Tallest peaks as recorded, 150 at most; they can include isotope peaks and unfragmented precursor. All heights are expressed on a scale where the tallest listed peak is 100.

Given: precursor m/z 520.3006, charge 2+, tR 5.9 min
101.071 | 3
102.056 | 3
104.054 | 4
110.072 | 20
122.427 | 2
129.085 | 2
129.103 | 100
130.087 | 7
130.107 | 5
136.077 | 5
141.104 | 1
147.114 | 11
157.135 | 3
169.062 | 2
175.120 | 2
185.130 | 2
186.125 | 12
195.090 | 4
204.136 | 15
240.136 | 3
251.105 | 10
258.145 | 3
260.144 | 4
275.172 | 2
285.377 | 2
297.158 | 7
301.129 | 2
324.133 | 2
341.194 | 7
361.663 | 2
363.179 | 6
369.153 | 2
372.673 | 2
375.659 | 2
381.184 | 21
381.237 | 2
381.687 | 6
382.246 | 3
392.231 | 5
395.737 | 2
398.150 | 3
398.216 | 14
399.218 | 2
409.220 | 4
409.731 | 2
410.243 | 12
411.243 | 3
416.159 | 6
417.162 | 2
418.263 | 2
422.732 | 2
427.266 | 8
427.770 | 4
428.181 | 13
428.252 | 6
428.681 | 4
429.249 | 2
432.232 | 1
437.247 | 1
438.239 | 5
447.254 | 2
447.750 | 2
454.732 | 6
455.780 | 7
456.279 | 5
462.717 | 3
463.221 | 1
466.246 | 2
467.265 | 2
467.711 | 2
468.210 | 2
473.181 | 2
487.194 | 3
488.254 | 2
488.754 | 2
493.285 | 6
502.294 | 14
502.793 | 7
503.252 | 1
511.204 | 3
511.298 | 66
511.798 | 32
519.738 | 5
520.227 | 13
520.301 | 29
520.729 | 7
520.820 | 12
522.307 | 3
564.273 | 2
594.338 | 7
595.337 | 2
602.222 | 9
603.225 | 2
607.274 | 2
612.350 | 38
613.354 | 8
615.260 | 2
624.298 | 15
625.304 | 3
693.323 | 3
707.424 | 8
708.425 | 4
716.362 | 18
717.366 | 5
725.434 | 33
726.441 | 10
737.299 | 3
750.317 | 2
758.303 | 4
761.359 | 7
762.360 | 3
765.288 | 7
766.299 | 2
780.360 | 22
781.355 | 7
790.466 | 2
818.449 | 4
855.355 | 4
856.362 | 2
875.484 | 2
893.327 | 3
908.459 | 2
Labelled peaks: 147.114 = y1 | 204.136 = y2 | 341.194 = y3 | 398.216 = y4 | 511.298 = y5 | 612.350 = y6 | 725.434 = y7 | 427.266 = y8^2+ | 455.780 = y9^2+ | 428.252 = b4 | 129.103 = y1-18 | 130.087 = y1-17 | 186.125 = y2-18 | 594.338 = y6-18 | 707.424 = y7-18 | 418.263 = y8-18^2+ | 169.062 = b2-18 | 297.158 = b3-18 | 410.243 = b4-18 | 818.449 = b8-18 | 409.731 = b8-18^2+ | 875.484 = b9-18 | 438.239 = b9-18^2+ | 102.056 = a1 | 520.301 = precursor^2+ | 195.090 = internal GH | 409.220 = internal TLGH | 110.072 = immonium H | 130.107 = y1-18 iso1 | 399.218 = y4 iso1 | 411.243 = b4-18 iso1 | 427.770 = y8^2+ iso1 | 456.279 = y9^2+ iso1 | 595.337 = y6-18 iso1 | 613.354 = y6 iso1 | 708.425 = y7-18 iso1 | 726.441 = y7 iso1
Assignment: EGKLTLGHGK 0.99
Mods: none | Monoisotopic mass: 1038.5822 Da | Explained intensity: 54% | Protein: ParB-like nuclease domain protein (DEACI_0442, A0A8S0VVM7) | Measured neutral mass: 1038.587 Da
Another precursor seems to contribute: DYHGEYQK, charge 2, m/z 520.23; its peaks: 275.172 = y2 | 416.159 = b3 | 473.181 = b4 | 602.222 = b5 | 624.298 = y5 | 761.359 = y6 | 765.288 = b6

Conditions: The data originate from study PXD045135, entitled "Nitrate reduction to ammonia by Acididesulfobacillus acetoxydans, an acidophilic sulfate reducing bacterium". The biological material was derived from Acididesulfobacillus acetoxydans. The sample: strain: DSM 29876; material: cells; medium: anoxic basal medium with glycerol and yeast extract; time: mid-exponential phase; treatment: nitrate as electron acceptor (20 mM nitrate). The sample was digested using trypsin. The fragmentation method was HCD, and the measurements were made on Orbitrap Exploris 480.